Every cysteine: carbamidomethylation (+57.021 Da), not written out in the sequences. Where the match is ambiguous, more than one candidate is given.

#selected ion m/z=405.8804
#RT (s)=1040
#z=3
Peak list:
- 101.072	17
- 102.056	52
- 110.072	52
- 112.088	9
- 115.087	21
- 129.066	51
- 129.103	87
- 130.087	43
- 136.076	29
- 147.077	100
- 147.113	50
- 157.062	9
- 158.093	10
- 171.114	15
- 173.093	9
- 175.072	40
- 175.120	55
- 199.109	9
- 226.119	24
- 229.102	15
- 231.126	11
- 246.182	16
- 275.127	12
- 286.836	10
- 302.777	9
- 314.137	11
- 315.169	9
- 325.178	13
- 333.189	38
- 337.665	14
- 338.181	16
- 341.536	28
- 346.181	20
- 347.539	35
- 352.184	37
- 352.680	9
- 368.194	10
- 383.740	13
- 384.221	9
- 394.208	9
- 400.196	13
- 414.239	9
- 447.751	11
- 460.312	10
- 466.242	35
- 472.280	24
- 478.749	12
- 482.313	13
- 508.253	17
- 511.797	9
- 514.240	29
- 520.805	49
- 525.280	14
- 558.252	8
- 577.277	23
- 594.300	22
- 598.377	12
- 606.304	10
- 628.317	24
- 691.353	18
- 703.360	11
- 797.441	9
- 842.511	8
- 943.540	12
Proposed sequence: KGPQNPQQYR
Confidence: 99%
Elemental formula: C52H82N18O16
Theoretical neutral mass: 1214.6156 Da
Mass error: +3.1 ppm
Bonds covered: 5 of 9
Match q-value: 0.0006
Source protein: Transmembrane protein 94 (Tmem94, A0A8I6AA40)
Position in protein: 286-295
Species: Rattus norvegicus
Observed mass: 1214.619 Da
Interpreted peaks:
  175.120 y1
  466.242 y3
  136.076 Y immonium
  577.277 y4-NH3
  594.300 y4
  346.181 y5 2+
  691.353 y5
  508.253 b5-NH3
  101.072 Q immonium
  338.181 y2
  337.665 y5-NH3 2+
  525.280 b5
  158.093 y1-NH3
  394.208 b4-NH3
  112.088 R-NH3 immonium

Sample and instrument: Species listed for the study: Mus musculus and Rattus norvegicus. The protease used was trypsin. Fragmentation | HCD.